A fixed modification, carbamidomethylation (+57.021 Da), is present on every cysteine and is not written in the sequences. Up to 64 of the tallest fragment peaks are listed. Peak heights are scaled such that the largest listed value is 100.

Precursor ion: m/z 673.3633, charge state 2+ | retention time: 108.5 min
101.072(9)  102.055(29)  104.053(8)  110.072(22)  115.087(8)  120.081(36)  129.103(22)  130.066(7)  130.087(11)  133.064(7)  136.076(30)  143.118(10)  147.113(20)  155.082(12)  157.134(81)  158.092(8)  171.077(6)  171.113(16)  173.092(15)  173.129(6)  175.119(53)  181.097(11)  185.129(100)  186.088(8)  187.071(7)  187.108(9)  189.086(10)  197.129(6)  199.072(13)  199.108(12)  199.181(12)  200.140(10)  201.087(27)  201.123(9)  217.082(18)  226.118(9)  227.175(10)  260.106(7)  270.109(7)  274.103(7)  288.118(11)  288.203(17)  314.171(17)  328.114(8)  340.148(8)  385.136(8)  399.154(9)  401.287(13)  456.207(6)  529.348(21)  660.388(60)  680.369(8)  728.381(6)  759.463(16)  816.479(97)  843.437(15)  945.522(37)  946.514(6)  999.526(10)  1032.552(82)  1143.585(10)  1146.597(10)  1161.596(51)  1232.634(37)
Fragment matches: 175.119 (y(1)+ +R); 288.203 (y(2)+ +I); 401.287 (y(3)+ +I); 529.348 (y(4)+ +Q); 660.388 (y(5)+ +M); 759.463 (y(6)+ +V); 816.479 (y(7)+ +G); 945.522 (y(8)+ +E); 1032.552 (y(9)+ +S); 1161.596 (y(10)+ +E); 1232.634 (y(11)+ +A); 185.129 (b(2)+ +IA); 314.171 (b(3)+ +E); 158.092 (y(1)-NH3+); 1143.585 (y(10)-H2O+); 157.134 (a(2)+); 173.092 (internal AE-CO); 187.071 (internal EG); 189.086 (internal ES-CO); 199.072 (internal ES-H2O); 199.181 (internal II-CO); 201.087 (internal AE); 217.082 (internal ES); 227.175 (internal II); 260.106 (internal MQ); 270.109 (internal AES-H2O); 274.103 (internal SEG); 288.118 (internal AES); 101.072 (imm. Q); 102.055 (imm. E); 104.053 (imm. M)
Peptide: IAESEGVMQIIR
Confidence in the match: 0.99
Modified residues: none; Mass error: +3.6 ppm; Matched intensity: 70%; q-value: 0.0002; Protein: CRAL-TRIO domain-containing protein (ctg-2, Q22467); Protein's organism: Caenorhabditis elegans; Observed mass: 1344.712 Da

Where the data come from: Species listed for the study: Caenorhabditis elegans and Homo sapiens. Enzyme used for proteolysis: trypsin. Setup: Q Exactive HF, HCD.